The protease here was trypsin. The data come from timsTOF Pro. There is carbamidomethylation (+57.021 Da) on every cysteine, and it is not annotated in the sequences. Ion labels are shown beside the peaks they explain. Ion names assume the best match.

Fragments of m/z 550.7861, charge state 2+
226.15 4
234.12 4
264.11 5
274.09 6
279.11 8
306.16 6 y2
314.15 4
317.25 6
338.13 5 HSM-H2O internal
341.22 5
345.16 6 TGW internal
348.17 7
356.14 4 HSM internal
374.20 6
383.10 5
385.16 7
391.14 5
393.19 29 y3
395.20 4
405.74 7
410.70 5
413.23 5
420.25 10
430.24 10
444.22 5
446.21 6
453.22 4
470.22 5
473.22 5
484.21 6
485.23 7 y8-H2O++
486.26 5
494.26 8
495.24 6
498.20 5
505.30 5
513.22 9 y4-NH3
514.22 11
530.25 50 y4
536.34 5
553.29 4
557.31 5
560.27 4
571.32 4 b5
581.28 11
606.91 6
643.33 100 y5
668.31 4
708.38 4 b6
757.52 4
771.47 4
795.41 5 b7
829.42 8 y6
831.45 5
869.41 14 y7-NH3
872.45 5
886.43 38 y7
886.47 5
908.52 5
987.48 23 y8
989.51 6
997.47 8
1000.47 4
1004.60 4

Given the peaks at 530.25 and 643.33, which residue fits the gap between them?
A gap of 113.08 fits leucine or isoleucine (L/I), residue mass 113.08.

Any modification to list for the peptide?
The answer is no.

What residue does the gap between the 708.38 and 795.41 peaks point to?
A difference of 87.03 is observed; it matches serine (S), residue mass 87.03.

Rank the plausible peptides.
LTGWLHSMR
Posterior probability: 99%
Competing matches: none